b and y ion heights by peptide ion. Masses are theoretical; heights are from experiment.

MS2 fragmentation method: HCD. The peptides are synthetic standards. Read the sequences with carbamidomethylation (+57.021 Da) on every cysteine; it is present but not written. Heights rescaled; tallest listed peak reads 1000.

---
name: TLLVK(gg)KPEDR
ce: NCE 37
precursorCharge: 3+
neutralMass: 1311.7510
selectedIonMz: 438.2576
masses: [516.241, 644.336, 175.119, 290.146, 443.741, 215.139, 886.474, 493.275, 549.817, 419.188, 985.543, 322.672, 258.624, 328.223]
heights: [1000, 420, 330, 290, 280, 240, 230, 180, 70, 50, 50, 30, 20, 20]
label: ["y4", "y5", "y1", "y2", "y6^2", "b2", "y6", "y7^2", "y8^2", "y3", "y7", "y5^2", "y4^2", "b3"]

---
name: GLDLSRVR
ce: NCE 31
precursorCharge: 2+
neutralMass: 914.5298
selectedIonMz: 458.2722
masses: [315.706, 175.119, 286.140, 171.113, 373.219, 642.357, 517.320, 741.425, 745.432, 274.187, 429.761]
heights: [1000, 286, 238, 190, 143, 143, 95, 95, 95, 48, 48]
label: ["y5^2", "y1", "b3", "b2", "y6^2", "b6", "y4", "b7", "y6", "y2", "y7^2"]

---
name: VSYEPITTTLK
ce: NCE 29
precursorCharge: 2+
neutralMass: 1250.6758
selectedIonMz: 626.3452
masses: [773.477, 1065.583, 1152.615, 387.242, 902.519, 147.113, 187.108, 563.340, 260.197, 479.214, 350.171]
heights: [1000, 240, 230, 220, 210, 130, 130, 90, 80, 70, 30]
label: ["y7", "y9", "y10", "y7^2", "y8", "y1", "b2", "y5", "y2", "b4", "b3"]

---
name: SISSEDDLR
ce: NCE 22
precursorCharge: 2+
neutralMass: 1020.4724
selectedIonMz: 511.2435
masses: [821.364, 201.123, 734.332, 411.185, 288.155, 647.299, 288.203, 518.257, 467.727, 403.230]
heights: [1000, 420, 120, 90, 70, 60, 50, 50, 20, 10]
label: ["y7", "b2", "y6", "y7^2", "b3", "y5", "y2", "y4", "y8^2", "y3"]

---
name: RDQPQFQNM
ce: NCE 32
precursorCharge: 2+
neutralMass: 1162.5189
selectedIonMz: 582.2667
masses: [625.305, 400.194, 900.432, 772.374, 264.101, 150.058, 272.135, 1014.475, 313.156, 764.340, 497.247, 386.690, 392.160, 450.720, 507.741]
heights: [1000, 710, 510, 490, 290, 210, 200, 140, 130, 70, 50, 40, 40, 40, 30]
label: ["b5", "b3", "b7", "b6", "y2", "y1", "b2", "b8", "b5^2", "y6", "b4", "b6^2", "y3", "b7^2", "b8^2"]

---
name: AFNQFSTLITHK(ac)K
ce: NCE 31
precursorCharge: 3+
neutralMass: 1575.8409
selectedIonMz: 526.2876
masses: [555.325, 679.875, 969.573, 668.409, 1116.641, 558.824, 219.113, 485.290, 454.277, 317.218, 781.493, 882.541, 147.113, 622.854, 753.409, 441.774, 278.166, 334.708, 391.250, 333.156]
heights: [1000, 870, 820, 800, 770, 660, 450, 390, 370, 360, 340, 330, 300, 250, 150, 140, 70, 50, 50, 40]
label: ["y4", "y11^2", "y8", "y5", "y9", "y9^2", "b2", "y8^2", "y3", "y2", "y6", "y7", "y1", "y10^2", "y12^2", "y7^2", "y4^2", "y5^2", "y6^2", "b3"]

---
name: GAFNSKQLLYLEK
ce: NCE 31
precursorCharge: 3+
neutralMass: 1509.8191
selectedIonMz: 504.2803
masses: [552.303, 665.387, 389.239, 778.471, 129.066, 276.155, 733.363, 147.113, 618.353, 691.888, 906.529, 605.304, 846.447, 333.197, 276.655, 303.156, 561.332, 367.185, 423.727, 517.816, 959.531]
heights: [1000, 640, 390, 320, 250, 250, 220, 210, 190, 190, 190, 160, 160, 50, 40, 40, 40, 20, 20, 20, 20]
label: ["y4", "y5", "y3", "y6", "b2", "y2", "b7", "y1", "y10^2", "y11^2", "y7", "b6", "b8", "y5^2", "y4^2", "b6^2", "y9^2", "b7^2", "b8^2", "y8^2", "b9"]

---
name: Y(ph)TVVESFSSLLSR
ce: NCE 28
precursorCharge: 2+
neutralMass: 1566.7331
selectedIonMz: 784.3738
masses: [1025.526, 1124.595, 896.484, 662.383, 444.153, 809.452, 345.085, 375.235, 1223.663, 262.151, 175.119, 543.221]
heights: [1000, 750, 650, 220, 210, 200, 170, 110, 110, 100, 50, 50]
label: ["y9", "y10", "y8", "y6", "b3", "y7", "b2", "y3", "y11", "y2", "y1", "b4"]

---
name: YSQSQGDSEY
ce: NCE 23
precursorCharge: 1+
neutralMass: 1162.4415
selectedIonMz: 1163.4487
masses: [982.375, 766.300, 785.295, 698.263, 594.252, 913.353, 853.332, 466.193, 651.273, 379.161, 1000.385]
heights: [1000, 750, 620, 520, 460, 370, 350, 130, 130, 100, 80]
label: ["b9", "b7", "y7", "y6", "b5", "y8", "b8", "b4", "b6", "b3", "y9"]